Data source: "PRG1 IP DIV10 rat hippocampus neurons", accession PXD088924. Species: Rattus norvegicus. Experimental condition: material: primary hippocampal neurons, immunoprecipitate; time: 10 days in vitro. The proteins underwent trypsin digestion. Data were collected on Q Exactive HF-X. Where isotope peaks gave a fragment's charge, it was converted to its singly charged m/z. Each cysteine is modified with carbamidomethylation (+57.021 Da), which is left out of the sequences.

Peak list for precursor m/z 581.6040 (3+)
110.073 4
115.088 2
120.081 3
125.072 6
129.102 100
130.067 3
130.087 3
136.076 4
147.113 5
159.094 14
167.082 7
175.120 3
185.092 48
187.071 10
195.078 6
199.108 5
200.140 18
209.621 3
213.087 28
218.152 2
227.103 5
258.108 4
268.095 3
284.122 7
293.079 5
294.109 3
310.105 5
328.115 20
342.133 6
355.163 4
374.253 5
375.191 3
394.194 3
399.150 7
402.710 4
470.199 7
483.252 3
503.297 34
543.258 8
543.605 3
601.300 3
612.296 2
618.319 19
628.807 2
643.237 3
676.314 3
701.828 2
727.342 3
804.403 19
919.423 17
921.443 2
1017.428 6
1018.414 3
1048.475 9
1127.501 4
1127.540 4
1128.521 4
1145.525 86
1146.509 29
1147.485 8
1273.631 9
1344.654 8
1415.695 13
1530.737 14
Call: DPDAAKPEDWDERAK 99%
PTMs: none
Mass error: -0.3 ppm
Explained intensity: 80%
Protein match: Calreticulin (Calr, P18418)
Measured neutral mass: 1741.790 Da
Matched peaks: 129.102 [y1-H2O], 1145.525 [y9], 185.092 [a2], 503.297 [y4], 213.087 [b2], 328.115 [b3], 804.403 [y6], 618.319 [y5], 200.140 [y2-H2O], 919.423 [y7], 1530.737 [y13], 159.094 [imm W], 1415.695 [y12], 187.071 [int. DA], 1048.475 [y8], 1273.631 [y10], 1344.654 [y11], 470.199 [b9++], 399.150 [b4], 195.078 [b2-H2O], 342.133 [int. PED], 310.105 [b3-H2O], 147.113 [y1], 199.108 [int. PE-CO], 227.103 [int. PE], 374.253 [y3], 1127.501 [y9-H2O], 258.108 [int. DAA], 402.710 [y6++], 355.163 [int. PDAA], 643.237 [int. PEDWD], 394.194 [y6-NH3++], 130.087 [y1-NH3], 601.300 [y5-NH3], 218.152 [y2], 628.807 [y10-NH3++]